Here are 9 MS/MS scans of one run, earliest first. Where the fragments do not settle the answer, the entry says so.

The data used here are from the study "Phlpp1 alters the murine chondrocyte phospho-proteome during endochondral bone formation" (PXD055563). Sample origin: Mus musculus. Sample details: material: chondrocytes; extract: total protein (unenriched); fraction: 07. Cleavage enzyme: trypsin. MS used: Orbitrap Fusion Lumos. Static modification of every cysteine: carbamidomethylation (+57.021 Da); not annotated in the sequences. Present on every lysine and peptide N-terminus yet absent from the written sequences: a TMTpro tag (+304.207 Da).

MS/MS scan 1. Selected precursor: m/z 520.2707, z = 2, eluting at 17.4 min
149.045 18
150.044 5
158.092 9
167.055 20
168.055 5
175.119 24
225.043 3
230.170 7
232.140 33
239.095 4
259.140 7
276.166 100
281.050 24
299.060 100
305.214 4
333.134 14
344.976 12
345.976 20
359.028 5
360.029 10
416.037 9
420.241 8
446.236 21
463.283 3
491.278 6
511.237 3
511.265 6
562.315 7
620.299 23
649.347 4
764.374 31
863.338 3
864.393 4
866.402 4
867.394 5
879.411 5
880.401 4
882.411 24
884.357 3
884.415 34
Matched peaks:
m/z 175.119: y1
m/z 276.166: y2
m/z 620.299: y6
m/z 420.241: b1
m/z 491.278: b2
m/z 562.315: b3
m/z 649.347: b4
m/z 764.374: b5
m/z 158.092: y1-NH3
m/z 259.140: y2-NH3
m/z 463.283: a2
m/z 511.265: prec-H2O^2+
m/z 305.214: intact tag
First choice: DAASDTR
Est. probability: 85%
Calculated mass: 1038.5266 Da | Cleavages seen: 6 of 6 | Species: Mus musculus | Precursor neutral mass: 1038.527 Da | Residues the ladder does not order: none

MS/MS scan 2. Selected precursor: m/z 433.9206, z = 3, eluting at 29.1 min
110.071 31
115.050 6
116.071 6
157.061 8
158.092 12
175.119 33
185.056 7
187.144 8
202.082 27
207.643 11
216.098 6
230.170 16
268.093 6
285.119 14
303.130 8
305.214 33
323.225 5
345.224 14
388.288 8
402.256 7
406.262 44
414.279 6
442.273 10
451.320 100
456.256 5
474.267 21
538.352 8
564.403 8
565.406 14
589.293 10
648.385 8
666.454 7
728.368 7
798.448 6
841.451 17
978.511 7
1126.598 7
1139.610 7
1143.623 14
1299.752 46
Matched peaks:
m/z 175.119: y1
m/z 345.224: y3
m/z 474.267: y4
m/z 589.293: y5
m/z 442.273: b1
m/z 158.092: y1-NH3
m/z 456.256: y4-H2O
m/z 728.368: y6-NH3
m/z 841.451: y7-NH3
m/z 414.279: a1
m/z 1299.752: prec
m/z 110.071: Imm-H
m/z 305.214: intact tag
First choice: HLRDEGLR
Est. probability: 95%
Calculated mass: 1298.7380 Da | Cleavages seen: 5 of 7 | Species: Mus musculus | Precursor neutral mass: 1298.740 Da | Residues the ladder does not order: L2-R3, G6-L7

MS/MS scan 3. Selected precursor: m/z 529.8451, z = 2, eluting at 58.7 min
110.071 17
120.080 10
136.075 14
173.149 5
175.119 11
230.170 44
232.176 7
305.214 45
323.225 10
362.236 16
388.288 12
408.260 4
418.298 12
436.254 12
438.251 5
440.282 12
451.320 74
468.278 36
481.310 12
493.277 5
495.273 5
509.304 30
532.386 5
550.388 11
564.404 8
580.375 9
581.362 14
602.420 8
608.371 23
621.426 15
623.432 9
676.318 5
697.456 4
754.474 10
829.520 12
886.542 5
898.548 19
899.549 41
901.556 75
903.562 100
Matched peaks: no ion series assigned
First choice: no reliable match
Precursor neutral mass: 1057.676 Da

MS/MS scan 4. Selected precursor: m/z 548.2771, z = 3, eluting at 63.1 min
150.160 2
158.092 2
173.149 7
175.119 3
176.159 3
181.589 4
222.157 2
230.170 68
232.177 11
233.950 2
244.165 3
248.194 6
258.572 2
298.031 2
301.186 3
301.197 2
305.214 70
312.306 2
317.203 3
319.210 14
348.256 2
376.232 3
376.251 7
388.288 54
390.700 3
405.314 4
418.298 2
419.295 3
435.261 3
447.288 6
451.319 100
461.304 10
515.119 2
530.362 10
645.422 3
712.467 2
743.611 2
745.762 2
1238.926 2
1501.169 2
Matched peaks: no ion series assigned
First choice: none found
Precursor neutral mass: 1641.809 Da

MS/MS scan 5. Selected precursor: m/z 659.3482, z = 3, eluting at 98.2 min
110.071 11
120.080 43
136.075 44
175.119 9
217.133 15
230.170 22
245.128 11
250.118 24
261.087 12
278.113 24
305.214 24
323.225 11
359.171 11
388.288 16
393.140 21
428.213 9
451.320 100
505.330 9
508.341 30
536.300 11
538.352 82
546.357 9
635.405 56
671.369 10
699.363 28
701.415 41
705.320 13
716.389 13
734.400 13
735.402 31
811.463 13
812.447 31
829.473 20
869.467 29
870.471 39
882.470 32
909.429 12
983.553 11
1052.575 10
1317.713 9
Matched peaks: no ion series assigned
First choice: unknown
Precursor neutral mass: 1975.023 Da

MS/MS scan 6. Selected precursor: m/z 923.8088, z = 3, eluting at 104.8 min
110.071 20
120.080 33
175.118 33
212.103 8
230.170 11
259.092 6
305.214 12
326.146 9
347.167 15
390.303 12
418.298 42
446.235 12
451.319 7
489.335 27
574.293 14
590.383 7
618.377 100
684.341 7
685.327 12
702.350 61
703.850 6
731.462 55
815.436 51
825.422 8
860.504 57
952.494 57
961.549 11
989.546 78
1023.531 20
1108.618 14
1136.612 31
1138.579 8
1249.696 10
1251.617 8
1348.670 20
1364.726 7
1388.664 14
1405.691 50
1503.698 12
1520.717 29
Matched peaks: no ion series assigned
First choice: no reliable match
Precursor neutral mass: 2768.405 Da

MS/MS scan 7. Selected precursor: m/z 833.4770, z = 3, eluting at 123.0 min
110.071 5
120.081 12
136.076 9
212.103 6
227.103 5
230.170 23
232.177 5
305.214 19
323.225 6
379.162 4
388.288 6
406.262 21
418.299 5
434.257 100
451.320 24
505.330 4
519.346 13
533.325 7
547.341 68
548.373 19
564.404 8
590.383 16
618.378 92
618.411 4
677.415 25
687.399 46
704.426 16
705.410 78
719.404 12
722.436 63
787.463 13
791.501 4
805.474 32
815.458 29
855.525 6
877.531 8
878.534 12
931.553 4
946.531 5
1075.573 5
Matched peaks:
m/z 451.320: y1
m/z 564.404: y2
m/z 855.525: y4
m/z 434.257: b1
m/z 533.325: b2
m/z 719.404: b3
m/z 946.531: b5
m/z 1075.573: b6
m/z 406.262: a1
m/z 505.330: a2
m/z 136.076: Imm-Y
m/z 305.214: intact tag
First choice: EVWLNEQVDLIYQLK
Est. probability: 95%
Calculated mass: 2497.4078 Da | Cleavages seen: 8 of 14 | Species: Mus musculus | Precursor neutral mass: 2497.409 Da | Residues the ladder does not order: L4-N5, Q7-I11, Y12-Q13

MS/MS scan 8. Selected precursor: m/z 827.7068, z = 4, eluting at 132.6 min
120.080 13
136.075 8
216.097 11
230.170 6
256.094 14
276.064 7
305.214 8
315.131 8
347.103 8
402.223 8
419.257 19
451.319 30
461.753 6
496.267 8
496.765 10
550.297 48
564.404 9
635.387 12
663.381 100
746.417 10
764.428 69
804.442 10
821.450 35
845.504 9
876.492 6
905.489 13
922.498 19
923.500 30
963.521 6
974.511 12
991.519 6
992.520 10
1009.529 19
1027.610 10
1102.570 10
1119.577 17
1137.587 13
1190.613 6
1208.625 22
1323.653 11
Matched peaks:
m/z 451.319: y1
m/z 845.504: b6
m/z 974.511: y15-NH3^2+
m/z 1027.610: b8-H2O
m/z 305.214: intact tag
First choice: LLGGAELSVAAGVAEGQMENILQEATK
Est. probability: 60%
Precursor neutral mass: 3306.798 Da

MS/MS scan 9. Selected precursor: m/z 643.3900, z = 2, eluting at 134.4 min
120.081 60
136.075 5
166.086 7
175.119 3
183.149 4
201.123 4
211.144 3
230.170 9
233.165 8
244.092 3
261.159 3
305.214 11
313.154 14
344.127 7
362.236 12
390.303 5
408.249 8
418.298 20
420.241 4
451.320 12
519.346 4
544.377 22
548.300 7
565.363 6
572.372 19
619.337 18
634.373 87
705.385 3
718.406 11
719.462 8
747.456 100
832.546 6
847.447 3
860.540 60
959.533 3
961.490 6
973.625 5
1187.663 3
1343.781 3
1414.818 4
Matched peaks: no ion series assigned
First choice: no peptide assigned
Precursor neutral mass: 1284.765 Da